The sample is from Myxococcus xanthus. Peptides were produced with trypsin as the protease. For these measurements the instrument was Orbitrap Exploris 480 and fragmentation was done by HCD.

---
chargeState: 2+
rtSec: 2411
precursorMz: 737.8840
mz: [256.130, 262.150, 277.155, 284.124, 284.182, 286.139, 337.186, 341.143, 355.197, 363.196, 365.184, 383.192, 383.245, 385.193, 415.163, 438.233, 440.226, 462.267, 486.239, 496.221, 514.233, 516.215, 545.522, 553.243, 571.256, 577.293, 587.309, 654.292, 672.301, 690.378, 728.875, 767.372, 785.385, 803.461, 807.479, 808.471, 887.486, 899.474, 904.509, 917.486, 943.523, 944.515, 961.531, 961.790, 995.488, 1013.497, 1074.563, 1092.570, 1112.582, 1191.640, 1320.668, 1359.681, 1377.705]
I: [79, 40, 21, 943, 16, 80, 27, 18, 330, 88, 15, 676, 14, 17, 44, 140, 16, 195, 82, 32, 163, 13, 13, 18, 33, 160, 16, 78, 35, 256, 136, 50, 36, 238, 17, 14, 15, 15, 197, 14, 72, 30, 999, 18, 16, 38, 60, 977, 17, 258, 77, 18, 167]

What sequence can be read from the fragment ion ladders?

Since the precursor at m/z 737.8840 has charge 2+, its neutral mass is 1473.753 Da.

Here is the y series, read from the C-terminus and starting from water plus a proton (19.018):
y2 262.150: +243.132 = possibly D + K, or R + S (order not shown)
y3 363.196: +101.046 = T
y4 462.267: +99.071 = V
y5 577.293: +115.026 = D
y6 690.378: +113.085 = L/I
y7 803.461: +113.083 = L/I
y8 904.509: +101.048 = T
y9 961.531: +57.022 = G
y10 1092.570: +131.039 = M
y11 1191.640: +99.070 = V
y 1377.705: +186.065 = possibly W, or A + D, or E + G (order not shown)
Remaining mass between the last y ion and MH+: 97.06 = P

Reading from the N-terminal end, the b series starts at a proton (1.007):
b 284.124: +283.117 = possibly P + W (order not shown)
b 383.192: +99.068 = V
b 514.233: +131.041 = M
b 571.256: +57.023 = G
b 672.301: +101.045 = T
b 785.385: +113.084 = L/I
b 1013.497: +228.112 = possibly D + L/I, or E + V, or M + P (order not shown)

Combined: P[186.065 Da]VMGTLLDVT[243.132 Da]. These steps give only the mass of each gap. L is written for L/I.

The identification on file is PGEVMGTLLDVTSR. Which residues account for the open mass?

Gap 186.065 -> GE (186.064)
Gap 243.132 -> SR (243.133)
Peptide mass: 1473.750 Da (calculated).

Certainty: confident, 99%
Ions assigned:
a3: 256.13
y2: 262.15
b3: 284.12
internal GEV: 286.14
a4: 355.20
y3: 363.20
b4-H2O: 365.18
b4: 383.19
y4: 462.27
a5: 486.24
b5-H2O: 496.22
b5: 514.23
b6-H2O: 553.24
b6: 571.26
y5: 577.29
b7-H2O: 654.29
b7: 672.30
y6: 690.38
prec-H2O++: 728.88
b8-H2O: 767.37
b8: 785.39
y7: 803.46
y8-NH3: 887.49
y8: 904.51
y9-H2O: 943.52
y9: 961.53
b10-H2O: 995.49
b10: 1013.50
y10-H2O: 1074.56
y10: 1092.57
y11: 1191.64
y13-H2O: 1359.68
y13: 1377.71